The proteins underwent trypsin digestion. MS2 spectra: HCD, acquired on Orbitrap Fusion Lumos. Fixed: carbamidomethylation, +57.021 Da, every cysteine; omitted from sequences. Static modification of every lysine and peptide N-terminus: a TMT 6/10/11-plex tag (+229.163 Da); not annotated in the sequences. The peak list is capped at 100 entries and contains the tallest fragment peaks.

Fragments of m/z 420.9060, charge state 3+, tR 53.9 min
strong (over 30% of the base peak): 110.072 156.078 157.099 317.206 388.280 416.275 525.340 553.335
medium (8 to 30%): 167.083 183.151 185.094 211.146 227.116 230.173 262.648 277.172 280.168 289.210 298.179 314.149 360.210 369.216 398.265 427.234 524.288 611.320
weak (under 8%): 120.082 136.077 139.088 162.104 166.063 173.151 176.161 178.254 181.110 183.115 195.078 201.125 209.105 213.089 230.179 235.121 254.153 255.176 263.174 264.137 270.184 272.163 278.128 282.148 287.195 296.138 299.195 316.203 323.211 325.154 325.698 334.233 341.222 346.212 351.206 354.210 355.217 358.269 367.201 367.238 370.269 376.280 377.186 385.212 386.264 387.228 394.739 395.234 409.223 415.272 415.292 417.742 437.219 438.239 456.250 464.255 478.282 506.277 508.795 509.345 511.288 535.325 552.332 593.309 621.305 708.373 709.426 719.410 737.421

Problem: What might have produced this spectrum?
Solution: SVHPSPLSAH (0.99)

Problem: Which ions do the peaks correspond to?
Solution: 156.078 is y1 | 227.116 is y2 | 314.149 is y3 | 427.234 is y4 | 524.288 is y5 | 262.648 is y5++ | 611.320 is y6 | 708.373 is y7 | 317.206 is b1 | 416.275 is b2 | 553.335 is b3 | 277.172 is b3++ | 325.698 is b4++ | 737.421 is b5 | 369.216 is b5++ | 417.742 is b6++ | 209.105 is y2-H2O | 296.138 is y3-H2O | 409.223 is y4-H2O | 506.277 is y5-H2O | 593.309 is y6-H2O | 398.265 is b2-H2O | 535.325 is b3-H2O | 719.410 is b5-H2O | 360.210 is b5-H2O++ | 508.795 is b8-H2O++ | 289.210 is a1 | 388.280 is a2 | 525.340 is a3 | 709.426 is a5 | 157.099 is int. PS-CO | 167.083 is int. PS-H2O | 183.115 is int. LS-H2O | 183.151 is int. PL-CO | 185.094 is int. PS | 201.125 is int. LS | 211.146 is int. PL | 235.121 is int. HP | 254.153 is int. LSA-H2O | 264.137 is int. PSP-H2O | 272.163 is int. LSA | 280.168 is int. SPL-H2O | 282.148 is int. PSP | 298.179 is int. SPL | 385.212 is int. SPLS | 395.234 is int. PSPL | 110.072 is imm. H | 230.173 is whole tag

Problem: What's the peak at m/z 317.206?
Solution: m/z 317.206, ion b1, the first residue (S), charge 1+.

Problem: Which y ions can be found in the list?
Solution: y1, y2, y3, y4, y5, y6 and y7.

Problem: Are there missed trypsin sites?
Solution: There are none.